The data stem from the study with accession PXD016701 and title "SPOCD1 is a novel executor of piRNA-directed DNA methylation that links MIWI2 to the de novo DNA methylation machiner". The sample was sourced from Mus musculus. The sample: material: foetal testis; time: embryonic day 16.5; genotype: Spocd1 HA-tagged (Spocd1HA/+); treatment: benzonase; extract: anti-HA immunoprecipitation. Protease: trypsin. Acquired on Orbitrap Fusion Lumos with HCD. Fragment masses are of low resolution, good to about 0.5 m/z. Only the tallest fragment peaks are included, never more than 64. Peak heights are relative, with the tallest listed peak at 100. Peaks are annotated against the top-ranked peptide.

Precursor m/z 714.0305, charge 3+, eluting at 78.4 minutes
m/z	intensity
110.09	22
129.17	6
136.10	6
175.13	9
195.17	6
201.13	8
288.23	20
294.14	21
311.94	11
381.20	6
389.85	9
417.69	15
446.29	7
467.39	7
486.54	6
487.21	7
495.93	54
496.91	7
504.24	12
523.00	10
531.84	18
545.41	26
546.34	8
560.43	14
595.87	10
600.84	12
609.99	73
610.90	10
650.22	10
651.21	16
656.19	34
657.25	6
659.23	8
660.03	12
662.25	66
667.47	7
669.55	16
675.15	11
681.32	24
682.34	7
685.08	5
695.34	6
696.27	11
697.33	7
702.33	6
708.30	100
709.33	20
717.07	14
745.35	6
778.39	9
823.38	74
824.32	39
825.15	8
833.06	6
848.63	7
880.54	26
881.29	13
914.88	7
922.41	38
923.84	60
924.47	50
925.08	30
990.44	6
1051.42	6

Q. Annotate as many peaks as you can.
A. y1 = 175.13 | y2 = 288.23 | y4 = 504.24 | y5 = 651.21 | y6 = 708.30 | y7 = 823.38 | y8 = 922.41 | y9 = 1051.42 | y15 2+ = 880.54 | y16 2+ = 923.84 | y17 3+ = 662.25 | y18 3+ = 681.32 | b3 = 294.14 | b4 = 381.20 | b7 = 778.39 | b7 2+ = 389.85 | b9 = 990.44 | b9 2+ = 495.93 | b10 2+ = 545.41 | b11 2+ = 609.99 | b13 2+ = 717.07 | b14 2+ = 745.35 | b18 3+ = 656.19 | b11-H2O 2+ = 600.84 | a2 = 129.17 | Imm-H = 110.09 | y6 iso1 = 709.33 | y7 iso1 = 824.32

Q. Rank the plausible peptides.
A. VGHSIRQPDVEVDGFSELR (0.99)

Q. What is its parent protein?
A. Poly [ADP-ribose] polymerase (Parp1, Q921K2), residues 60 to 78.

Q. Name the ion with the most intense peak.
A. What appears at m/z 708.30 is y6, namely the last 6 residues (GFSELR), charge 1+.

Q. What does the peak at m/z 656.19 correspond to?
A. m/z: 656.19 | Ion: b18 3+ | Description: the first 18 residues (VGHSIRQPDVEVDGFSEL), charge 3+